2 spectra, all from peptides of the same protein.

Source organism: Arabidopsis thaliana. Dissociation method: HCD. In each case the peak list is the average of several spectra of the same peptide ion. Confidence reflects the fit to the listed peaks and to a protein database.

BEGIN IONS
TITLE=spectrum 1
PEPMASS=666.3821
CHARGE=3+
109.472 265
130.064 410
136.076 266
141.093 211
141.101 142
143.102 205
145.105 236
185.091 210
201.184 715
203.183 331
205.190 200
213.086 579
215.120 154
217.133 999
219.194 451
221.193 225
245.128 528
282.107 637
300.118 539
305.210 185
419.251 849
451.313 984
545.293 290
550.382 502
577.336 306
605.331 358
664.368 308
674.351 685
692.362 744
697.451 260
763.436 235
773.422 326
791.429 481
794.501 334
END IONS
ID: [+304.2054]-NWSVPDSLPFVK[+304.2054]
Certainty: 99%
Also possible: none close
Fragment matches: internal-PF-28 at 217.133; y(1) at 451.313; b(1) at 419.251; b(3) at 692.362; b(3)-18 at 674.351; internal-PDS-18 at 282.107; internal-PD at 213.086; internal-PDS at 300.118; internal-PF at 245.128; y(2) at 550.382; b(4) at 791.429; b(2) at 605.331; y(4) at 794.501; b(4)-18 at 773.422; a(3) at 664.368; a(2) at 577.336; y(3) at 697.451; a(4) at 763.436; internal-PD-28 at 185.091; cleaved tag at 305.210

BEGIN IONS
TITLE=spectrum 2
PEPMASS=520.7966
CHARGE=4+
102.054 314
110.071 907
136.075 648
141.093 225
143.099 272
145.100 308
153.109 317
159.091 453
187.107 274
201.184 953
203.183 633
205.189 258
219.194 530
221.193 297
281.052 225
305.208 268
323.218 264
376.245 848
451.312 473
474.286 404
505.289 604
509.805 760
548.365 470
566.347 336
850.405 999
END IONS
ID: [+304.2054]-AETEDVIAGWRPK[+304.2054]
Certainty: 99%
Also possible: none close
Fragment matches: b(5) at 850.405; b(1) at 376.245; y(6)^2+ at 509.805; b(2) at 505.289; y(1) at 451.312; y(2) at 548.365; imm. W at 159.091; y(5)^2+ at 474.286; y(7)^2+ at 566.347; imm. E at 102.054; cleaved tag at 305.208

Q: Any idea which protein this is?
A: Glutathione S-transferase DHAR3, chloroplastic (DHAR3, Q8LE52).

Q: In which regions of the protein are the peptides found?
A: NWSVPDSLPFVK (215-226), AETEDVIAGWRPK (243-255).

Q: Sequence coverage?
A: The covered part amounts to 25 of 258 residues (10%).